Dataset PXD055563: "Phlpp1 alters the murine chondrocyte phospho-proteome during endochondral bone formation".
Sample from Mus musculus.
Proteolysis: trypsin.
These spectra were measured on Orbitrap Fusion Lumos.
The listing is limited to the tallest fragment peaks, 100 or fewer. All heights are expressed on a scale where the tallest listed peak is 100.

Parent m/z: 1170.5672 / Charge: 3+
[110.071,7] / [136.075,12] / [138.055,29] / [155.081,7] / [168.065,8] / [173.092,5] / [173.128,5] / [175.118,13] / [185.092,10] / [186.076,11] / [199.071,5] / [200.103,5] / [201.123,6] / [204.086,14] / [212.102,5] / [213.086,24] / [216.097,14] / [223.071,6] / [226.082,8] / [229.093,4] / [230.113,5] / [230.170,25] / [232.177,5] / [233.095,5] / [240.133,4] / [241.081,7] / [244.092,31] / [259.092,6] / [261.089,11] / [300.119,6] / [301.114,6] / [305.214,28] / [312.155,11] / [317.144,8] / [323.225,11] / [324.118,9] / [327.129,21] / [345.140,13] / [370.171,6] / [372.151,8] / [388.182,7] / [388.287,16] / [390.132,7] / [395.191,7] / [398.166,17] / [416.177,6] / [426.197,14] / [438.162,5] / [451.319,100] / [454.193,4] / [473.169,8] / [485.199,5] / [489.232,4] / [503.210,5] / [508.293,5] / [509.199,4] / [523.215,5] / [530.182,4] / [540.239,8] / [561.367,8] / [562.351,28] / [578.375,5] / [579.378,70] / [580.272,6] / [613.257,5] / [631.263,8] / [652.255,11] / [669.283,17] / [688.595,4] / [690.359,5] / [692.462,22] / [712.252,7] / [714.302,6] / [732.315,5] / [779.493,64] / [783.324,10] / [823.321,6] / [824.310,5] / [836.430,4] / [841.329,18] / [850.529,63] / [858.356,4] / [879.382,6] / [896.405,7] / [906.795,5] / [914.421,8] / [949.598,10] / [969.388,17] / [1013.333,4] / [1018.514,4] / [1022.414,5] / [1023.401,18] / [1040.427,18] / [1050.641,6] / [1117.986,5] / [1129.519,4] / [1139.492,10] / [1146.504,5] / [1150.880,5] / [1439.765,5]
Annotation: 451.319 -> y1, 579.378 -> y2, 692.462 -> y3, 779.493 -> y4, 850.529 -> y5, 949.598 -> y6, 1050.641 -> y7, 1439.765 -> y10, 244.092 -> b2, 345.140 -> b3, 416.177 -> b4, 503.210 -> b5, 631.263 -> b6, 732.315 -> b7, 561.367 -> y2-H2O, 562.351 -> y2-NH3, 226.082 -> b2-H2O, 327.129 -> b3-H2O, 398.166 -> b4-H2O, 485.199 -> b5-H2O, 613.257 -> b6-H2O, 714.302 -> b7-H2O, 914.421 -> b9-H2O, 216.097 -> a2, 317.144 -> a3, 388.182 -> a4, 155.081 -> internal TA-H2O, 173.092 -> internal TA, 173.128 -> internal SL-CO, 185.092 -> internal PD-CO, 200.103 -> internal QA, 201.123 -> internal SL, 212.102 -> internal QT-H2O, 213.086 -> internal PD, 229.093 -> internal NN, 230.113 -> internal QT, 233.095 -> internal ME-CO, 241.081 -> internal EE-H2O, 259.092 -> internal EE, 261.089 -> internal ME, 301.114 -> internal NEG, 312.155 -> internal PDV, 372.151 -> internal GDQA, 390.132 -> internal MEE, 426.197 -> internal PDVN, 540.239 -> internal PDVNN, 669.283 -> internal PDVNNE, 305.214 -> intact tag
Leading candidate: NETASQTSLPDVNNEGDQAVMEETVASLQK(tmtpro)
Match probability: 0.90
Mods: a TMTpro tag on K30; Theoretical neutral mass: 3508.6800 Da; Share of listed intensity explained: 63%; Cleavages seen: 14 of 29; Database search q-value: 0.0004; Measured neutral mass: 3508.680 Da; Order not fixed by the main ion series: N1-E2, S8-V20, M21-E23